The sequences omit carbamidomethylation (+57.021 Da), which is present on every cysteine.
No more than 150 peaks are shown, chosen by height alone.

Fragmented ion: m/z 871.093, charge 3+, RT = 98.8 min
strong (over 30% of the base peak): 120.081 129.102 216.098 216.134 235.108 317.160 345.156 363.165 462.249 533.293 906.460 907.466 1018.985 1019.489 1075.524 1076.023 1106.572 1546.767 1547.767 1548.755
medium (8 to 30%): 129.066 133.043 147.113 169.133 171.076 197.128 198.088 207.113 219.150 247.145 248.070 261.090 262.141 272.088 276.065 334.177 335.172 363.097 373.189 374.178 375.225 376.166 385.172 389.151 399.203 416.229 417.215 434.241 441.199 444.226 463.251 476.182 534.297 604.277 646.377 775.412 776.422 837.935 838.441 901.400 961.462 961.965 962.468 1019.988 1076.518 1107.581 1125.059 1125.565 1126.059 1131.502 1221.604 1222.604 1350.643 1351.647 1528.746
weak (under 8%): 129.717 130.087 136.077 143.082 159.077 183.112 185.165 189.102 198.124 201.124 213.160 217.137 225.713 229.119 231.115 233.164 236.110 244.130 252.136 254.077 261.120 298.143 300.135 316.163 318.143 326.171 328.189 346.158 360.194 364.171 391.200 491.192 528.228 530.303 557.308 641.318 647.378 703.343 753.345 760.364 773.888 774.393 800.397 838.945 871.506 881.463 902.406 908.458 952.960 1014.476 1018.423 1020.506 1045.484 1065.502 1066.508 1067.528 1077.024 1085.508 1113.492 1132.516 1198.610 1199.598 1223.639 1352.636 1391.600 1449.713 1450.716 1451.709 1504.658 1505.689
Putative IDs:
  GASFVIDCSKPVEDSIMEIASLDK (prob. 99%)
Mods: only the fixed ones | Calculated mass: 2610.2557 Da | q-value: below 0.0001 | Neutral mass: 2610.257 Da | Order not shown by the fragments: G1-A2, V5-I6, S15-I16
Interpreted peaks: 147.113 y1, 262.141 y2, 375.225 y3, 462.249 y4, 533.293 y5, 646.377 y6, 775.412 y7, 906.460 y8, 1106.572 y10, 1221.604 y11, 1350.643 y12, 1449.713 y13, 1546.767 y14, 773.888 y14 2+, 837.935 y15 2+, 881.463 y16 2+, 961.462 y17 2+, 1018.985 y18 2+, 1125.059 y20 2+, 129.066 b2, 216.098 b3, 363.165 b4, 1065.502 b10, 1505.689 b14, 753.345 b14 2+, 1075.524 b20 2+, 129.102 y1-H2O, 130.087 y1-NH3, 244.130 y2-H2O, 1528.746 y14-H2O, 952.960 y17-NH3 2+, 198.088 b3-H2O, 345.156 b4-H2O, 444.226 b5-H2O, 557.308 b6-H2O, 1066.508 b20-H2O 2+, 335.172 a4, 159.077 int AS, 169.133 int PV-CO, 183.112 int SI-H2O, 185.165 int VI-CO, 197.128 int PV, 198.124 int SK-H2O, 201.124 int SI, 207.113 int SF-CO, 213.160 int VI, 216.134 int SK, 219.150 int FV-CO, 229.119 int ID, 235.108 int SF, 247.145 int FV, 248.070 int CS, 261.090 int ME, 276.065 int DC, 316.163 int SFV-H2O, 326.171 int PVE, 328.189 int VID, 334.177 int SFV, 363.097 int DCS, 376.166 int CSK, 389.151 int IDC, 441.199 int PVED, 476.182 int IDCS, 491.192 int DCSK, 528.228 int PVEDS, 641.318 int PVEDSI, 120.081 Imm-F, 133.043 Imm-C(cam), 217.137 int SK isotope, 236.110 int SF isotope, 346.158 b4-H2O isotope, 364.171 b4 isotope, 463.251 y4 isotope, 534.297 y5 isotope, 647.378 y6 isotope, 774.393 y14 2+ isotope, 776.422 y7 isotope, 838.441 y15 2+ isotope, 838.945 y15 2+ 2nd isotope, 907.466 y8 isotope, 961.965 y17 2+ isotope, 962.468 y17 2+ 2nd isotope, 1019.489 y18 2+ isotope, 1019.988 y18 2+ 2nd isotope, 1076.023 b20 2+ isotope, 1076.518 b20 2+ 2nd isotope, 1077.024 b20 2+ 3rd isotope, 1107.581 y10 isotope, 1125.565 y20 2+ isotope, 1126.059 y20 2+ 2nd isotope, 1222.604 y11 isotope, 1351.647 y12 isotope, 1450.716 y13 isotope, 1451.709 y13 2nd isotope, 1547.767 y14 isotope

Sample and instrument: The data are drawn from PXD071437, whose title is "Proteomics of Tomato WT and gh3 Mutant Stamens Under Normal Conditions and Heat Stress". This one is from Solanum lycopersicum. The proteins were cleaved with trypsin. The spectra were recorded on Q Exactive.